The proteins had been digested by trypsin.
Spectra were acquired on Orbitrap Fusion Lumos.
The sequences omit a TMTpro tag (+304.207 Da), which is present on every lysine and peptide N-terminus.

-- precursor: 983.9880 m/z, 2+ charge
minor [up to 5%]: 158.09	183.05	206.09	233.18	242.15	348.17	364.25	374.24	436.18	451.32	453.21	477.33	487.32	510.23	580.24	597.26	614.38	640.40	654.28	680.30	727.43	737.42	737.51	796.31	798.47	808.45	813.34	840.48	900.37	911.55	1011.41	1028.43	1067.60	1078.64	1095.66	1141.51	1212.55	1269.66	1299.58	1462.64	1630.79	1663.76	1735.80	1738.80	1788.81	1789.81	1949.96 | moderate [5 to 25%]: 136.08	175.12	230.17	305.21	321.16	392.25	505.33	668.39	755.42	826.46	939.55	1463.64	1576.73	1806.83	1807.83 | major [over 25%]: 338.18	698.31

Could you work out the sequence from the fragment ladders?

Precursor: m/z 983.9880; charge: 2+; neutral mass: 1965.961 Da.

y ladder (C-terminus first), start = water + proton (19.018):
y1 175.12: +156.10 = R
y2 338.18: +163.06 = Y
y3 453.21: +115.03 = D
y4 510.23: +57.02 = G
y5 597.26: +87.03 = S
y6 698.31: +101.05 = T
y7 813.34: +115.03 = D
y8 900.37: +87.03 = S
y9 1028.43: +128.06 = Q
y10 1141.51: +113.08 = L/I
y11 1212.55: +71.04 = A
y12 1299.58: +87.03 = S
y13 1462.64: +163.06 = Y
What is left from the last y ion to MH+: 504.33 = a mass that would fit L/I + S, or T + V, after taking off the terminal +304.21

The b ions, taken from the N-terminus, build up from a proton (1.007):
b1 392.25: +391.24 = S with the terminal +304.21
b2 505.33: +113.08 = L/I
b3 668.39: +163.06 = Y
b4 755.42: +87.03 = S
b5 826.46: +71.04 = A
b6 939.55: +113.09 = L/I
b7 1067.60: +128.05 = Q
b9 1269.66: +202.06 = a mass that would fit A + M, or C + V, or D + S

SLYSAIQSDTSGDYR is the matched peptide, and its calculated mass is 1965.960 Da. The steps do not tell L from I, so the letters chosen there are not shown by the ladders.

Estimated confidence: confident, 99%
Fragment annotation: 338.18 (y2), 698.31 (y6), 392.25 (b1), 175.12 (y1), 505.33 (b2), 826.46 (b5), 755.42 (b4), 668.39 (b3), 321.16 (y2-NH3), 939.55 (b6), 305.21 (intact tag), 136.08 (immonium Y), 808.45 (b5-H2O), 477.33 (a2), 1299.58 (y12), 364.25 (a1), 1028.43 (y9), 640.40 (a3), 158.09 (y1-NH3), 487.32 (b2-H2O), 900.37 (y8), 1141.51 (y10), 597.26 (y5), 1067.60 (b7), 1269.66 (b9), 737.42 (b4-H2O), 1462.64 (y13), 798.47 (a5), 813.34 (y7), 1212.55 (y11), 1011.41 (y9-NH3), 796.31 (y7-NH3), 727.43 (a4), 242.15 (int(IQ)), 911.55 (a6), 510.23 (y4), 680.30 (y6-H2O), 436.18 (y3-NH3), 580.24 (y5-NH3), 453.21 (y3)